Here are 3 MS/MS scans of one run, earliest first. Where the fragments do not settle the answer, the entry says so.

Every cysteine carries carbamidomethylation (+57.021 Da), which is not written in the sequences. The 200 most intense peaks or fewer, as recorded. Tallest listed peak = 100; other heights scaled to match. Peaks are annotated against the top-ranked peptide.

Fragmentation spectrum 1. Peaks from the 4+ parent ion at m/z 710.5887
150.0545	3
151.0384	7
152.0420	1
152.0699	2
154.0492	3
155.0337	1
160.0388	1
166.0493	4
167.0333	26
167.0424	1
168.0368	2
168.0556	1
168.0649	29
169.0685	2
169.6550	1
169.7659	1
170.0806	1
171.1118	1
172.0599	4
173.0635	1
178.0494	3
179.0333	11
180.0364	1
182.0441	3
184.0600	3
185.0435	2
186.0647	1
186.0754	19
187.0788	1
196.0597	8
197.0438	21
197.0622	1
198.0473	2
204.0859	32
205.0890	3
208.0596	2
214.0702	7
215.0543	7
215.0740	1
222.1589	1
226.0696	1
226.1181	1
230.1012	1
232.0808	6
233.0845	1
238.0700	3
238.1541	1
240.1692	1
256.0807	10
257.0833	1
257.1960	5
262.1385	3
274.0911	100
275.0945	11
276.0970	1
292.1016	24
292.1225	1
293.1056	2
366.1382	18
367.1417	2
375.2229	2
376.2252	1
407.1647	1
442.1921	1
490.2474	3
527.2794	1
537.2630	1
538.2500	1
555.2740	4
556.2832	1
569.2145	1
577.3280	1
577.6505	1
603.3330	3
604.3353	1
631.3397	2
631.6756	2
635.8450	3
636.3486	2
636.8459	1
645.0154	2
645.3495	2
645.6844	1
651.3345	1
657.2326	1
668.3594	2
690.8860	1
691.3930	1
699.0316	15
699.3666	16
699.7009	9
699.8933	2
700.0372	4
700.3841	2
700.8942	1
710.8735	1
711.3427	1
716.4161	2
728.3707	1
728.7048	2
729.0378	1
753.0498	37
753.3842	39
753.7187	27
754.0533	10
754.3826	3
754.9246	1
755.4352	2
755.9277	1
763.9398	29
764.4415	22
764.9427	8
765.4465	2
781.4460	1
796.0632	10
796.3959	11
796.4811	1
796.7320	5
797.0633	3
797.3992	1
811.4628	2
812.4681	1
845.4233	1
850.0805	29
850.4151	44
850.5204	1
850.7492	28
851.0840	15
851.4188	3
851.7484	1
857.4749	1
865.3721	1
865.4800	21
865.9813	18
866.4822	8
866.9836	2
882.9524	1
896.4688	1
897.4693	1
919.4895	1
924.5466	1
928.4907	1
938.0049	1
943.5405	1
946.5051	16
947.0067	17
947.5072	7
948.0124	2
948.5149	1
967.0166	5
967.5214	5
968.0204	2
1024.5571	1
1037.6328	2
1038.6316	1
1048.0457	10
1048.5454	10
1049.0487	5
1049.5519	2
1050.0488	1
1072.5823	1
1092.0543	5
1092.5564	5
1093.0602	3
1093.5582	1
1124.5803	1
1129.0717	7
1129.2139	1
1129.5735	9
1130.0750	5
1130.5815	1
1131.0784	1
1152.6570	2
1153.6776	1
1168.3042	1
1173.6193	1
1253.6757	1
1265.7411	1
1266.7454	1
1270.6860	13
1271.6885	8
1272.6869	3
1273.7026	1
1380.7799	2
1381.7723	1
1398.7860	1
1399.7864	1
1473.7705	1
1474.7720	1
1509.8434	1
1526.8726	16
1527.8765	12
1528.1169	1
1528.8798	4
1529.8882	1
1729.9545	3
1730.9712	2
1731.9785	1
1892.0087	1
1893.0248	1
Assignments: 262.1385 = y_2; 375.2229 = y_3; 490.2474 = y_4; 603.3330 = y_5; 716.4161 = y_6; 1270.6860 = y_11; 635.8450 = y_11 2+; 699.8933 = y_12 2+; 257.1960 = b_2; 811.4628 = b_7; 924.5466 = b_8; 1037.6328 = b_9; 1152.6570 = b_10; 1265.7411 = b_11; 1380.7799 = b_12; 240.1692 = b_2-NH3; 168.0649 = HexNAc-2H2O; 186.0754 = HexNAc-H2O; 204.0859 = HexNAc; 274.0911 = NeuAc-H2O; 292.1016 = NeuAc; 366.1382 = HexHexNAc; 657.2326 = HexHexNAcNeuAc; 763.9398 = Y0 2+; 865.4800 = Y1 2+; 1526.8726 = Y0; 1729.9545 = Y1; 442.1921 = int PTEN; 555.2740 = int PTENI; 668.3594 = int PTENII; 169.0685 = HexNAc-2H2O 13C; 187.0788 = HexNAc-H2O 13C; 205.0890 = HexNAc 13C; 275.0945 = NeuAc-H2O 13C; 276.0970 = NeuAc-H2O 13C2; 293.1056 = NeuAc 13C; 367.1417 = HexHexNAc 13C; 376.2252 = y_3 13C; 604.3353 = y_5 13C; 636.3486 = y_11 2+ 13C; 636.8459 = y_11 2+ 13C2; 764.4415 = Y0 2+ 13C; 764.9427 = Y0 2+ 13C2; 765.4465 = Y0 2+ 13C3; 812.4681 = b_7 13C; 865.9813 = Y1 2+ 13C; 866.4822 = Y1 2+ 13C2; 866.9836 = Y1 2+ 13C3; 1038.6316 = b_9 13C; 1266.7454 = b_11 13C; 1271.6885 = y_11 13C; 1272.6869 = y_11 13C2; 1381.7723 = b_12 13C; 1527.8765 = Y0 13C; 1528.8798 = Y0 13C2; 1529.8882 = Y0 13C3; 1730.9712 = Y1 13C; 1731.9785 = Y1 13C2
Proposed peptide: KKPT(O-HexNAc2Hex2NeuAc2)ENIIIDLDK (90%)
Chemical formula: C118H199N21O58
Neutral mass: 2838.326 Da

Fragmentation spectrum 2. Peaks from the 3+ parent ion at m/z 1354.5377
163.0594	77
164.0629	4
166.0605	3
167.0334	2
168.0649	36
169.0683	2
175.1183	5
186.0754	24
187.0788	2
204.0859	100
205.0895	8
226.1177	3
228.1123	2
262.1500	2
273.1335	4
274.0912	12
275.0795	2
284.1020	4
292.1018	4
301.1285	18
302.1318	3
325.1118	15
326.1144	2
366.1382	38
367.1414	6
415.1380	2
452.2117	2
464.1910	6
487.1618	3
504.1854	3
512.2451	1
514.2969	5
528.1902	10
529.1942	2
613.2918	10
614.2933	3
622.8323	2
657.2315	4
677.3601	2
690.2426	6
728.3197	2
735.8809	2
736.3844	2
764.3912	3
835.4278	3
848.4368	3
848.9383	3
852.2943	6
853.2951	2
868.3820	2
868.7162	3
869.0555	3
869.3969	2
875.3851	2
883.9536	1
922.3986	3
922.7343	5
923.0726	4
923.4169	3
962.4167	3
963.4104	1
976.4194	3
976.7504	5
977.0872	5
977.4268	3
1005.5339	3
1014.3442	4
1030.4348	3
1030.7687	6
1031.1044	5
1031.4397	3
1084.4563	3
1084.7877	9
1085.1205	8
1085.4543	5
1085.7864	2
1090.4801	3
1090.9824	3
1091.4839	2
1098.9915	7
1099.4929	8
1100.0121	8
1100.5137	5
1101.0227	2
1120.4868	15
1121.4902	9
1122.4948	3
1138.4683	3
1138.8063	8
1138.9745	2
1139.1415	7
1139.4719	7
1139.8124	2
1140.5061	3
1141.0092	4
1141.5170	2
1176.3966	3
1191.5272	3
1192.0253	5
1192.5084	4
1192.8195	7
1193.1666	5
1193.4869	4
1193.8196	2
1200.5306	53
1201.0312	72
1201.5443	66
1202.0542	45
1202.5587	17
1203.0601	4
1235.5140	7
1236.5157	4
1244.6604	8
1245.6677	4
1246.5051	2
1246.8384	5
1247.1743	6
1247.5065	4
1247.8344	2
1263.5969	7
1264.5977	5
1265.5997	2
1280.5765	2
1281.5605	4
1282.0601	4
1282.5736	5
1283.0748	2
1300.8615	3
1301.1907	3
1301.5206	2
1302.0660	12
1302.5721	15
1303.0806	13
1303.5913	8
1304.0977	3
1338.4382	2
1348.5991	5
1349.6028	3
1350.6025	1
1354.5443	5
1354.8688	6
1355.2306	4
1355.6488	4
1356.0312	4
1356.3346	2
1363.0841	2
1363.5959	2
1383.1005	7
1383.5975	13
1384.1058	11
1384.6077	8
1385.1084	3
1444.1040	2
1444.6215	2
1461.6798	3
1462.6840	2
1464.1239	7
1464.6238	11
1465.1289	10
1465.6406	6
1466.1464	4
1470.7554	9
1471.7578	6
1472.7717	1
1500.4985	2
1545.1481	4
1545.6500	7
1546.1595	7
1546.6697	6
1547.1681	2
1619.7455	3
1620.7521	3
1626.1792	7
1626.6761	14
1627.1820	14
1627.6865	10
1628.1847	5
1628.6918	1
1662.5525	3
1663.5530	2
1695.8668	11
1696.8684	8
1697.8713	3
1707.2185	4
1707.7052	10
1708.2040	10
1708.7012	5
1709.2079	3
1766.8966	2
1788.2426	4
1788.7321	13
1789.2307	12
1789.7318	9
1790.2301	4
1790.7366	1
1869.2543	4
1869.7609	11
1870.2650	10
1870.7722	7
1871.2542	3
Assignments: nothing assigned
Proposed peptide: unidentified
Neutral mass: 4060.591 Da

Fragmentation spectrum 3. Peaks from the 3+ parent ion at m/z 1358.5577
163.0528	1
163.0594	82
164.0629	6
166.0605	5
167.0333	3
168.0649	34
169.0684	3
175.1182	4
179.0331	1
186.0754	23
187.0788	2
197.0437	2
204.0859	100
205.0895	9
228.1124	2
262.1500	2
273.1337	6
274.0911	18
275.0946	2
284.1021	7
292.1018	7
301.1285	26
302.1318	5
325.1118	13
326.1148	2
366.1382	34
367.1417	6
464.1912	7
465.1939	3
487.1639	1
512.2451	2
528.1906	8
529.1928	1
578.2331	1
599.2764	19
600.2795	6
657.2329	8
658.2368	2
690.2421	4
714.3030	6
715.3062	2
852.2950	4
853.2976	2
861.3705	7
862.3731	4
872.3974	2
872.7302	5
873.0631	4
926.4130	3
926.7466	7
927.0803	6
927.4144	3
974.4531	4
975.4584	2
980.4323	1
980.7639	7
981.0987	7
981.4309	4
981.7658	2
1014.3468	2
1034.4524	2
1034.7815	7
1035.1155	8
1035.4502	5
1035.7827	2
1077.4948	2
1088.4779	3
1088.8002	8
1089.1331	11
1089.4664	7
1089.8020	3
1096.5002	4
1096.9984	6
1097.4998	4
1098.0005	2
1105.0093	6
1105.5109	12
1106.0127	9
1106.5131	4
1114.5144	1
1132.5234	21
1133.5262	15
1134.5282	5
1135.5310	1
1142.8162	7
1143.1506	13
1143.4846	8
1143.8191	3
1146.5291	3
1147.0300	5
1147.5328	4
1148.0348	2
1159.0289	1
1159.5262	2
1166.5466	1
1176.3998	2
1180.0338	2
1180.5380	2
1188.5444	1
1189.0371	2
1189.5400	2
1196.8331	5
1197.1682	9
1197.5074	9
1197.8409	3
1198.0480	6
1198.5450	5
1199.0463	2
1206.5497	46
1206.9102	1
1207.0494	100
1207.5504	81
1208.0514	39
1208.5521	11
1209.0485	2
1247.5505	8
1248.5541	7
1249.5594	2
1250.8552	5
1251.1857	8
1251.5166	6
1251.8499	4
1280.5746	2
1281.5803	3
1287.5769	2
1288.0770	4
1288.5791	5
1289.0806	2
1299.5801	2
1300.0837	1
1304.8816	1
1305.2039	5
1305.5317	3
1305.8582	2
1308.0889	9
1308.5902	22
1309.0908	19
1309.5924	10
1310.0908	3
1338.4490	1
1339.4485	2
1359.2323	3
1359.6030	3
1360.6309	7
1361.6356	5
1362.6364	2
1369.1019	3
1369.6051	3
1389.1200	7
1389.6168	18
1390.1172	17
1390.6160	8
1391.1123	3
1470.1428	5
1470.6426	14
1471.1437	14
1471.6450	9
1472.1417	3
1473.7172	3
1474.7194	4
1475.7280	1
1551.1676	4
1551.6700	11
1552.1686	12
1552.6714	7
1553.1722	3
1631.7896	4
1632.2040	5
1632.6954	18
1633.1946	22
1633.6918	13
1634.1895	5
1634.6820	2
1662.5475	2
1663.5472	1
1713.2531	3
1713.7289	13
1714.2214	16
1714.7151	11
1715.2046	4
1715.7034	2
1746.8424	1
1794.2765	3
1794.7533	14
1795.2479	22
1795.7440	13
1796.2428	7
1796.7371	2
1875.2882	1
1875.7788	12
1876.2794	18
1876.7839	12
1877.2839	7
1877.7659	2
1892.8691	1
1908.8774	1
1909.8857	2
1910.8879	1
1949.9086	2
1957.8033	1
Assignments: 175.1182 = y_1; 262.1500 = y_2; 512.2451 = y_4; 599.2764 = y_5; 714.3030 = y_6; 861.3705 = y_7; 974.4531 = y_8; 1132.5234 = y_10; 1247.5505 = y_11; 1360.6309 = y_12; 1473.7172 = y_13; 1631.7896 = y_15; 1908.8774 = y_17; 301.1285 = b_2; 464.1912 = b_3; 578.2331 = b_4; 1077.4948 = b_9; 273.1337 = a_2; 168.0649 = HexNAc-2H2O; 186.0754 = HexNAc-H2O; 204.0859 = HexNAc; 366.1382 = HexHexNAc; 528.1906 = Hex2HexNAc; 872.3974 = Y2 3+; 926.4130 = Y3 3+; 980.4323 = Y4 3+; 1034.4524 = Y5 3+; 1105.0093 = Y0 2+; 1206.5497 = Y1 2+; 1308.0889 = Y2 2+; 1389.1200 = Y3 2+; 1470.1428 = Y4 2+; 1551.1676 = Y5 2+; 169.0684 = HexNAc-2H2O 13C; 187.0788 = HexNAc-H2O 13C; 205.0895 = HexNAc 13C; 302.1318 = b_2 13C; 367.1417 = HexHexNAc 13C; 465.1939 = b_3 13C; 529.1928 = Hex2HexNAc 13C; 600.2795 = y_5 13C; 715.3062 = y_6 13C; 862.3731 = y_7 13C; 872.7302 = Y2 3+ 13C; 873.0631 = Y2 3+ 13C2; 926.7466 = Y3 3+ 13C; 927.0803 = Y3 3+ 13C2; 927.4144 = Y3 3+ 13C3; 975.4584 = y_8 13C; 1034.7815 = Y5 3+ 13C; 1035.1155 = Y5 3+ 13C2; 1035.4502 = Y5 3+ 13C3; 1105.5109 = Y0 2+ 13C; 1106.0127 = Y0 2+ 13C2; 1106.5131 = Y0 2+ 13C3; 1133.5262 = y_10 13C; 1134.5282 = y_10 13C2; 1135.5310 = y_10 13C3; 1207.0494 = Y1 2+ 13C; 1207.5504 = Y1 2+ 13C2; 1208.0514 = Y1 2+ 13C3; 1248.5541 = y_11 13C; 1249.5594 = y_11 13C2; 1308.5902 = Y2 2+ 13C; 1309.0908 = Y2 2+ 13C2; 1309.5924 = Y2 2+ 13C3; 1361.6356 = y_12 13C; 1362.6364 = y_12 13C2; 1389.6168 = Y3 2+ 13C; 1390.1172 = Y3 2+ 13C2; 1390.6160 = Y3 2+ 13C3; 1470.6426 = Y4 2+ 13C; 1471.1437 = Y4 2+ 13C2; 1471.6450 = Y4 2+ 13C3; 1474.7194 = y_13 13C; 1475.7280 = y_13 13C2; 1551.6700 = Y5 2+ 13C; 1552.1686 = Y5 2+ 13C2; 1552.6714 = Y5 2+ 13C3; 1909.8857 = y_17 13C; 1910.8879 = y_17 13C2
Proposed peptide: YHYNGTLLDGTLFDSSYSR plus an N-glycan near 1865 Da; its composition is open (90%)
Neutral mass: 4072.651 Da

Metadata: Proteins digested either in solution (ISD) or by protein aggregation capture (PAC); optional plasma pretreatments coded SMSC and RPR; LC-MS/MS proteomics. The digestion used trypsin. Fragmentation used: HCD.